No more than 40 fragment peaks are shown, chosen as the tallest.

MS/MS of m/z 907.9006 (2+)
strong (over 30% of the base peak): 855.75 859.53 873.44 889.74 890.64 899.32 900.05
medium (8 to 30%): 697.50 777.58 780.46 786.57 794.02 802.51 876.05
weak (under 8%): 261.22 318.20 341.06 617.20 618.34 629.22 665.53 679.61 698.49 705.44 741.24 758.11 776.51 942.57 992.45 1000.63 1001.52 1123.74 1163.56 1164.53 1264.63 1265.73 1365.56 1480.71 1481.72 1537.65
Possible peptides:
- QDGSYTYH[Carbamidomethyl]STNKDNK 0.40
- QDGSYTYHSTNKD[Carbamidomethyl]NK 0.30
- QDGSYTYHSTNK[Carbamidomethyl]DNK 0.05
Same sequence; the site is what is uncertain.
Measured neutral mass: 1813.787 Da
Assigned peaks, taking the likeliest candidate:
- 261.22: y_2
- 618.34: y_5
- 705.44: y_11-H2O²⁺
- 758.11: y_12²⁺
- 777.58: y_13-H2O²⁺
- 786.57: y_13²⁺
- 899.32: precursor-H2O²⁺
- 992.45: b_8-NH3
- 1000.63: y_8
- 1001.52: y_8 13C
- 1163.56: y_9
- 1164.53: y_9 13C
- 1264.63: y_10
- 1265.73: y_10 13C
- 1537.65: b_13-NH3

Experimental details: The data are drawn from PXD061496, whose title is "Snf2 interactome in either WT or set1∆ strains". In terms of species, the sample is from Saccharomyces cerevisiae. Sample details: material: Snf2-GFP affinity purification; extract: GFP nanobody pull-down, in-gel trypsin digest. Peptides were generated by digestion with trypsin. The spectra were recorded on Orbitrap Fusion. Fragment m/z values are accurate only to about 0.5.